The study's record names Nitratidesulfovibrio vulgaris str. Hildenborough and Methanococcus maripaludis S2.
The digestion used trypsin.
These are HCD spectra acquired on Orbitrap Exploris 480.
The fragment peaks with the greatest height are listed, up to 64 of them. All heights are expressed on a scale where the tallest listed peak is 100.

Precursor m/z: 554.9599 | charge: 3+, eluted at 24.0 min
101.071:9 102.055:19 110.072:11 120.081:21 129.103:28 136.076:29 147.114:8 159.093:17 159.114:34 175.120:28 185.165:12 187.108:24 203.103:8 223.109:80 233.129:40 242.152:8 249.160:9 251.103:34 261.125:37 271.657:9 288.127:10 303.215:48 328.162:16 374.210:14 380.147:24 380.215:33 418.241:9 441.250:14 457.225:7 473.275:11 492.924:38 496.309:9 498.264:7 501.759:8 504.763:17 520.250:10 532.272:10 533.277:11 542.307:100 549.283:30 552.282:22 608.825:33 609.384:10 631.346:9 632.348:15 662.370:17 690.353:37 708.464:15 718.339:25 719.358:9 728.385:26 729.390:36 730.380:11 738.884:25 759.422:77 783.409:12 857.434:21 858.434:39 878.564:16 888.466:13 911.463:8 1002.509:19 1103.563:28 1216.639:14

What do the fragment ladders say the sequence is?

The precursor ion at m/z 554.9599 carries charge 3+, so its neutral mass is 1661.858 Da.

y ions in order from the C-terminus, measured from water plus a proton (19.018):
y1 175.120: +156.102 = R
y2 303.215: +128.095 = K
y3 418.241: +115.026 = D
y4 549.283: +131.042 = M
y5 662.370: +113.087 = L/I
y6 759.422: +97.052 = P
y7 888.466: +129.044 = E
y8 1002.509: +114.043 = N
y9 1103.563: +101.054 = T
y10 1216.639: +113.076 = L/I
From the final y ion to the full peptide (MH+): 446.23 = an unresolved gap

Partial sequence: <gap 446.23>LTNEPLMDKR. L stands for leucine or isoleucine, which have the same mass.

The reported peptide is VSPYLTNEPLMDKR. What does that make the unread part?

Gap 446.23 -> VSPY (446.217)
Its calculated mass is 1661.845 Da, and the precursor gives 1661.858.

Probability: 0.99
Fragment ions:
175.120: y1
303.215: y2
418.241: y3
549.283: y4
662.370: y5
759.422: y6
380.215: y6++
888.466: y7
1002.509: y8
501.759: y8++
1103.563: y9
552.282: y9++
1216.639: y10
608.825: y10++
690.353: y11++
738.884: y12++
492.924: y12+++
187.108: b2
159.114: a2
233.129: int(PY-CO)
261.125: int(PY)
374.210: int(PYL)
718.339: int(PYLTNE)
102.055: imm E
136.076: imm Y